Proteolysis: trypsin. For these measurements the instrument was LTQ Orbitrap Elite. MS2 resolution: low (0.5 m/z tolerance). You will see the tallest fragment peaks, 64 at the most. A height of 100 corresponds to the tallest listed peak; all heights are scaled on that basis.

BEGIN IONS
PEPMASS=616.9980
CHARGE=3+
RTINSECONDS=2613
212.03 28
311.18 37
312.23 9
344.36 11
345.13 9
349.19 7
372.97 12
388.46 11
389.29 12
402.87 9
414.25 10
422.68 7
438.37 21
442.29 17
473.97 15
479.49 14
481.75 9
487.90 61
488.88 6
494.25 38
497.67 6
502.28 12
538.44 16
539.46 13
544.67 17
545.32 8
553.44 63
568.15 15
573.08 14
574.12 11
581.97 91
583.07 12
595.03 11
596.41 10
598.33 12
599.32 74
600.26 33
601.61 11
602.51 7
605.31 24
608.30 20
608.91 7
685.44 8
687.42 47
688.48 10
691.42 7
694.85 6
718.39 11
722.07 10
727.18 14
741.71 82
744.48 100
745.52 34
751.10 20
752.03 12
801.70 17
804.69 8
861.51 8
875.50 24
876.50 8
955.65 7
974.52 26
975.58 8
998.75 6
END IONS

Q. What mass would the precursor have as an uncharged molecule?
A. Evaluating 3 × (m/z − 1.00728) gives 1847.972 Da.

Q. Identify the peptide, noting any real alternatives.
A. RLFC[Carbamidomethyl]NIGLMGPQITTK
Certainty: 0.99

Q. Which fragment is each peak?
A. 344.36 y6(2+), 349.19 y3, 372.97 y7(2+), 389.29 a3, 402.87 b6(2+), 438.37 y8(2+), 487.90 b8(2+), 553.44 b9(2+), 581.97 b10(2+), 685.44 b12-H2O(2+), 687.42 y6, 688.48 y6 isotope, 691.42 b5, 694.85 b12(2+), 744.48 y7, 745.52 y7 isotope, 751.10 b13(2+), 801.70 b14(2+), 861.51 b7, 875.50 y8, 876.50 y8 isotope, 974.52 b8, 975.58 b8 isotope

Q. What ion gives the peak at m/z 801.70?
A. m/z 801.70 represents b14(2+), namely the first 14 residues (RLFCNIGLMGPQIT), charge 2+.

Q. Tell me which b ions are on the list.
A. b5, b6, b7, b8, b9, b10, b12, b13 and b14.